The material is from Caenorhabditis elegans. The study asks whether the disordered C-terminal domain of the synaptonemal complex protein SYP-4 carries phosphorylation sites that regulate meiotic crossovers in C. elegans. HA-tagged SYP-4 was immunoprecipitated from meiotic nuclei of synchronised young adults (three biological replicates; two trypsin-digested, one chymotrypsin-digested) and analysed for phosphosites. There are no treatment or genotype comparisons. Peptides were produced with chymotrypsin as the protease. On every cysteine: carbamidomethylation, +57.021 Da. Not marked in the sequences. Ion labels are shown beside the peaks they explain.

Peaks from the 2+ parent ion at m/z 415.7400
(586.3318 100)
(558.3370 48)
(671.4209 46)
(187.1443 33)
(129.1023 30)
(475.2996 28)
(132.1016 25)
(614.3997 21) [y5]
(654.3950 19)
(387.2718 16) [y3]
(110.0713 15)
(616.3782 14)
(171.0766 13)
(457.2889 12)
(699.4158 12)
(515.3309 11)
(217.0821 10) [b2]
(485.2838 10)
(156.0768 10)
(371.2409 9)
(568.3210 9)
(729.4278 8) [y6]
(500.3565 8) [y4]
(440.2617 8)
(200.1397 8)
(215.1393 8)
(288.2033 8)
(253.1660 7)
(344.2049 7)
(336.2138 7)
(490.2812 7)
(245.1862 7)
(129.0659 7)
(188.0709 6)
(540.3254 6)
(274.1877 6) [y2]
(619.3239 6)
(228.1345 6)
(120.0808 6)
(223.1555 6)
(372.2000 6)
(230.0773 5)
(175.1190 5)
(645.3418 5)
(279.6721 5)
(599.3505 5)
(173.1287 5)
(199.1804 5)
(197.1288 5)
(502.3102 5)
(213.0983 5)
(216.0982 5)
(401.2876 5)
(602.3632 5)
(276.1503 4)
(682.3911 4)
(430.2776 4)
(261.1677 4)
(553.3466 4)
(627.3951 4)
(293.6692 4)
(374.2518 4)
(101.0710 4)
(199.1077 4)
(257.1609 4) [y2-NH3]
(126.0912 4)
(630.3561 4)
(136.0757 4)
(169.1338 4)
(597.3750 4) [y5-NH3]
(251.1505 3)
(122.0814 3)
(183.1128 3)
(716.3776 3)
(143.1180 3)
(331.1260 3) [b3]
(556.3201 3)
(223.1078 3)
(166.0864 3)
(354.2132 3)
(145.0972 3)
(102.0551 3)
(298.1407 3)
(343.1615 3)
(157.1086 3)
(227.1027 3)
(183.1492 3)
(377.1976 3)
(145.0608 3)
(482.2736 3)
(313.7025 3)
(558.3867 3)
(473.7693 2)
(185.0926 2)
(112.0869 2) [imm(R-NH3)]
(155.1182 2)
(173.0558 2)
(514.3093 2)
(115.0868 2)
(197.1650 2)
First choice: TDNIIRV
Posterior probability: 0.90
Formula: C35H63N11O12; Backbone bonds with an ion: 5 of 6; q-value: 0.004; From protein: Small ribosomal subunit protein RACK1 (rack-1, Q21215); Measured neutral mass: 829.465 Da; Termini: one end was not made by the enzyme; Order not shown by the fragments: R6-V7